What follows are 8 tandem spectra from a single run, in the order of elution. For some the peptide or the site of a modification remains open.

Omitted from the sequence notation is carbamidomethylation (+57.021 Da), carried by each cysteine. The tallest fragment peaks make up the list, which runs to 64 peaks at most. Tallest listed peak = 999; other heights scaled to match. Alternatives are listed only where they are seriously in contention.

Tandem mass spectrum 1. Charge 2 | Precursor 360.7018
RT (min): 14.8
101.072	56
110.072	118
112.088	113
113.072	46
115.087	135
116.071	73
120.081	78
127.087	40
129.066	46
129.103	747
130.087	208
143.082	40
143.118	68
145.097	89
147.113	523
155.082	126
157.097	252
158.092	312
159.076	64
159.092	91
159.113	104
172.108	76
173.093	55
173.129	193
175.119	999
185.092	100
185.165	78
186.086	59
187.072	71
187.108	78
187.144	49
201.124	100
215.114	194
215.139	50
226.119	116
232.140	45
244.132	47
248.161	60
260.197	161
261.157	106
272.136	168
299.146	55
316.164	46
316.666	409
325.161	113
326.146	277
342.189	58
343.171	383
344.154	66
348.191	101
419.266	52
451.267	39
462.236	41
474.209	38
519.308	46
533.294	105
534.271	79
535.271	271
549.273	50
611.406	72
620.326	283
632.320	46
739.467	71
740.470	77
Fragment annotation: y1 +K = 147.113, y2 +L = 260.197, y5 +GTD = 533.294, y6 +S = 620.326, b2 +VS = 187.108, b3 +G = 244.132, y1-H2O = 129.103, y1-NH3 = 130.087, b3-H2O = 226.119, a2 = 159.113
Top hit: VSGTDLK at M+1 [0.95]
PTMs: none
Formula: C30H54N8O12
Calculated monoisotopic mass: 718.3861 Da

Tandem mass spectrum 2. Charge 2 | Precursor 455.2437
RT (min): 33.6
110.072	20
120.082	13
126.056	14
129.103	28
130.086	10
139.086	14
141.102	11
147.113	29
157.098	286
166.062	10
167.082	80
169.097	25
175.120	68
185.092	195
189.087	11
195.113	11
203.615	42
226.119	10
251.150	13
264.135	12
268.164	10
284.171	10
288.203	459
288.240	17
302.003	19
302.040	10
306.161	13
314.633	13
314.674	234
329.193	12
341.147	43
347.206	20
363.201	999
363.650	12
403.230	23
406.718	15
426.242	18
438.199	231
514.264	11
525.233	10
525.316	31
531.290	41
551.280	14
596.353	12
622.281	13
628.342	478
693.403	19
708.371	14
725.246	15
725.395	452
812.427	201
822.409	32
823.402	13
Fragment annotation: y1 +R = 175.120, y2 +L = 288.203, y3 +D = 403.230, y4 +Q = 531.290, y5 +P = 628.342, y5++ = 314.674, y6 +P = 725.395, y6++ = 363.201, y7 +S = 812.427, y7++ = 406.718, b2 +PS = 185.092, b6 = 622.281, y4-NH3 = 514.264, y5-NH3++ = 306.161, y6-NH3 = 708.371, b2-H2O = 167.082, b3-H2O = 264.135, a2 = 157.098, int. PP = 195.113, int. PQ = 226.119, int. PQD = 341.147, int. PPQD = 438.199, int. PPQDL = 551.280
Top hit: PSPPQDLR [0.99]
PTMs: none
Formula: C39H64N12O13
Calculated monoisotopic mass: 908.4716 Da

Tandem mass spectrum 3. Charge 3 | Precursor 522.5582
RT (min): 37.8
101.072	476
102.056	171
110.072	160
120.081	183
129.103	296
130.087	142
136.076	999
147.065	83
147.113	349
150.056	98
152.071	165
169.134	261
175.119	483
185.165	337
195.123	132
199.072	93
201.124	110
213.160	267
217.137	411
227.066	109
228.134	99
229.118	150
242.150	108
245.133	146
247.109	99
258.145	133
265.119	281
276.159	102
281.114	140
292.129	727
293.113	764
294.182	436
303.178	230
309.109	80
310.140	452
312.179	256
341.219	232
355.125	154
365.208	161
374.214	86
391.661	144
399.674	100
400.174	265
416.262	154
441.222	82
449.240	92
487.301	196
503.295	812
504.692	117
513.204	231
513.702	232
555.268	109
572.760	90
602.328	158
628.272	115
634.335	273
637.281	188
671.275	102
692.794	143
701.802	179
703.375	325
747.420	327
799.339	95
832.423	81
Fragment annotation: y1 +K = 147.113, y4 +SSQ = 449.240, y10++ = 572.760, y11++ +E = 637.281, y12++ +E = 701.802, b2 +YE = 293.113, y1-H2O = 129.103, y1-NH3 = 130.087, y2-NH3 = 258.145, y11-H2O++ = 628.272, y12-H2O++ = 692.794, a2 = 265.119, immonium Q = 101.072, immonium E = 102.056, immonium Y = 136.076
Top hit: YEESQSELESSQK, carrying a sodium ion in place of a proton (+21.982 Da) at an undetermined site [0.40]

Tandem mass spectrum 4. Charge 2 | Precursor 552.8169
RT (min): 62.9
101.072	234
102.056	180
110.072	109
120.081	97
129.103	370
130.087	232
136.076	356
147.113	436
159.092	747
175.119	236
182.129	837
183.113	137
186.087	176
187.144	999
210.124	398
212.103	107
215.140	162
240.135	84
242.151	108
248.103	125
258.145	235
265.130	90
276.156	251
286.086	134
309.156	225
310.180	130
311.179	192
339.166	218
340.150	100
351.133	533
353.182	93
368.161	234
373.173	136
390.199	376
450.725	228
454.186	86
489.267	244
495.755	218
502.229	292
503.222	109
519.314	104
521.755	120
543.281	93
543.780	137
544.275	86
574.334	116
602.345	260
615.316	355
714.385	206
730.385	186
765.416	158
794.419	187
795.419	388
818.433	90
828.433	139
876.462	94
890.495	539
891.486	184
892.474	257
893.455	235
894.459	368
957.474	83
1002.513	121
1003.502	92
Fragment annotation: y1 +K = 147.113, y5 = 519.314, y9 = 890.495, b2 +TI = 215.140, y1-H2O = 129.103, y1-NH3 = 130.087, a2 = 187.144, immonium Q = 101.072
Top hit: TIGSQVATLSK [0.50]

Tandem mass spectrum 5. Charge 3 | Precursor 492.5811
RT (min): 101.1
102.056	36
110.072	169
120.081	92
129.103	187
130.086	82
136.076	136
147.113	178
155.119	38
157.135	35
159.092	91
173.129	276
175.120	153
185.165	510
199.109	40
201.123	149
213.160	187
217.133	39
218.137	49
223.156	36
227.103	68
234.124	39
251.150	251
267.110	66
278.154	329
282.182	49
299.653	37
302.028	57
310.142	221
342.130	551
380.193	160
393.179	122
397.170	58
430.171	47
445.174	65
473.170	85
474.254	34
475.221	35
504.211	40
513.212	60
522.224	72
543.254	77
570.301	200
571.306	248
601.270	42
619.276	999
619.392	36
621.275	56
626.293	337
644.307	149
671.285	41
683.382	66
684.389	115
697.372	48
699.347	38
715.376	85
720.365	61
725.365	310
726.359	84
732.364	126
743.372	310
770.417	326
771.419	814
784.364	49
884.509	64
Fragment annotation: y1 +K = 147.113, y2 +M = 278.154, y3 +D = 393.179, y4 +E = 522.224, y5 +P = 619.276, y5++ = 310.142, y6 +L = 732.364, b2 +LH = 251.150, b3 +E = 380.193, b4 +Y = 543.254, b5 +T = 644.307, b6 +V = 743.372, y1-H2O = 129.103, y1-NH3 = 130.086, y4-H2O = 504.211, y5-H2O = 601.270, b5-H2O = 626.293, b6-H2O = 725.365, a2 = 223.156, a6 = 715.376, int. TV-CO = 173.129, int. VL-CO = 185.165, int. PE-CO = 199.109, int. TV = 201.123, int. VL = 213.160, int. PE = 227.103, int. HE = 267.110, int. PED = 342.130, int. HEY = 430.171, int. PEDM = 473.170, immonium E = 102.056, immonium H = 110.072, immonium Y = 136.076
Top hit: LHEYTVLPEDMK at M+1 [0.99]
PTMs: none
Formula: C66H103N15O21S
Calculated monoisotopic mass: 1473.7174 Da

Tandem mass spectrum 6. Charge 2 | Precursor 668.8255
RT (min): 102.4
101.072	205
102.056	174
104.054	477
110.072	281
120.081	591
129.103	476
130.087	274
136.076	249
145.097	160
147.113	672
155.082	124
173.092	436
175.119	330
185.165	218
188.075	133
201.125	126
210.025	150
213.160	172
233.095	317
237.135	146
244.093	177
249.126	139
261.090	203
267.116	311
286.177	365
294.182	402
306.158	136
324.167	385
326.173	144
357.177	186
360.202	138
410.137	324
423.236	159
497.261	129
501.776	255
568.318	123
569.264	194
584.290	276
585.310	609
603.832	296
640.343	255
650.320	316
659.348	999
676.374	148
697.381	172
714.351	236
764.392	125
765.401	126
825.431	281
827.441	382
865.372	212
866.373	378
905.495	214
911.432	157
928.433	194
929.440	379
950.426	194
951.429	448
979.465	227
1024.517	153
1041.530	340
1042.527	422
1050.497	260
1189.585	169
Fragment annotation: y1 +R = 175.119, y3 +QG = 360.202, y5 +PQ = 585.310, y6 +E = 714.351, y7 +L = 827.441, y9 +DV = 1041.530, b3 +MYD = 410.137, a2 = 267.116, immonium Q = 101.072, immonium E = 102.056, immonium M = 104.054, immonium Y = 136.076, y9 M+1 = 1042.527
Top hit: MYDVLEPQQGR at M+1 [0.99]
PTMs: none
Formula: C57H90N16O19S
Calculated monoisotopic mass: 1334.6289 Da

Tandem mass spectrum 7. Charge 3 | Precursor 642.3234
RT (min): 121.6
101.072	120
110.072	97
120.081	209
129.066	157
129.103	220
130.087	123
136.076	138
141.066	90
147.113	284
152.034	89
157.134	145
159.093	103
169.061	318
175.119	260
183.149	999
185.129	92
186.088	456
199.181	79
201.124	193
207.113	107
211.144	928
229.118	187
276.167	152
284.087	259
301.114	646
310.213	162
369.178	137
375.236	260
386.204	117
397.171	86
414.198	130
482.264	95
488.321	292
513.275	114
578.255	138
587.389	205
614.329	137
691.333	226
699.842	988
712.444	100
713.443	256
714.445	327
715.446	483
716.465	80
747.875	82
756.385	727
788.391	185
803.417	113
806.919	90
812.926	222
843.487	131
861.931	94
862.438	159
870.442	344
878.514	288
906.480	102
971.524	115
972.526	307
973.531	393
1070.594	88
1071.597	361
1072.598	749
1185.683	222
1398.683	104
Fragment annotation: y1 +R = 175.119, y2 +T = 276.167, y3 +V = 375.236, y4 +I = 488.321, y5 +V = 587.389, y6 +Q = 715.446, y7 +Y = 878.514, y9 +GH = 1072.598, y12 +DNN(-17.03) = 1398.683, y12++ = 699.842, y13++ +I = 756.385, y14++ +L = 812.926, y15++ +D = 870.442, b2 +GQ = 186.088, b3 +D = 301.114, b4 +L = 414.198, y12-NH3++ = 691.333, y13-NH3++ = 747.875, y15-NH3++ = 861.931, b2-NH3 = 169.061, b3-NH3 = 284.087, b4-NH3 = 397.171, a4 = 386.204, int. VT = 201.124, int. DL = 229.118, immonium Q = 101.072, immonium H = 110.072, immonium Y = 136.076, y15-NH3++ M+1 = 862.438
Top hit: GQDLIDNN(-17.03)GHYQVIVTR [0.35] / GQDLIDN(-17.03)NGHYQVIVTR [0.35]
Localization is not certain.

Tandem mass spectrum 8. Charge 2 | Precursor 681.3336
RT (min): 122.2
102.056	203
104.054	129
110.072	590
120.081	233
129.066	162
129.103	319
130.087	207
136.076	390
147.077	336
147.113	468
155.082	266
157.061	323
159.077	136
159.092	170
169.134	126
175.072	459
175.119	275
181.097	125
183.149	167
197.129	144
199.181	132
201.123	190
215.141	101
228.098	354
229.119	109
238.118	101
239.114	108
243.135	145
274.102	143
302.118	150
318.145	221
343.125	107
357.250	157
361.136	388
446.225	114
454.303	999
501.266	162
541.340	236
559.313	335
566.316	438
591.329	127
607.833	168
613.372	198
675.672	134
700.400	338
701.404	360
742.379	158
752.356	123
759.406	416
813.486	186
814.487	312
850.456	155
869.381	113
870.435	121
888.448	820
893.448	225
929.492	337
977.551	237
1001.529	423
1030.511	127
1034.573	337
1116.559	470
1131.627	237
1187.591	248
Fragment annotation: y1 +K = 147.113, y3 +PL = 357.250, y4 +P = 454.303, y5 +S = 541.340, y6 +W(+31.99) = 759.406, y7 +E = 888.448, y8 +L = 1001.529, y8++ = 501.266, y9 +D = 1116.559, y10 +A = 1187.591, b2 +SS = 175.072, b4 +AD = 361.136, y1-H2O = 129.103, y1-NH3 = 130.087, y6-NH3 = 742.379, y7-H2O = 870.435, b2-H2O = 157.061, b3-H2O = 228.098, b4-H2O = 343.125, a2 = 147.077, int. SA = 159.077, int. DL-CO = 201.123, int. LE-CO = 215.141, int. DL = 229.119, int. LE = 243.135, int. SAD = 274.102, immonium E = 102.056, immonium W = 159.092
Top hit: SSADLEW(+31.99)SPPLK [0.90]
PTMs: dioxidation on W7
Formula: C60H92N14O22
Calculated monoisotopic mass: 1360.6511 Da

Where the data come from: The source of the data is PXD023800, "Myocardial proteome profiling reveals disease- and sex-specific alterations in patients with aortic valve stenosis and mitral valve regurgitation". The biological source of the sample is Homo sapiens. The sample: run type: pooled QC; method: Q Exactive HF-X, label-free data-dependent acquisition, unfractionated. Proteins were cut into peptides with trypsin. The data were collected using HCD fragmentation.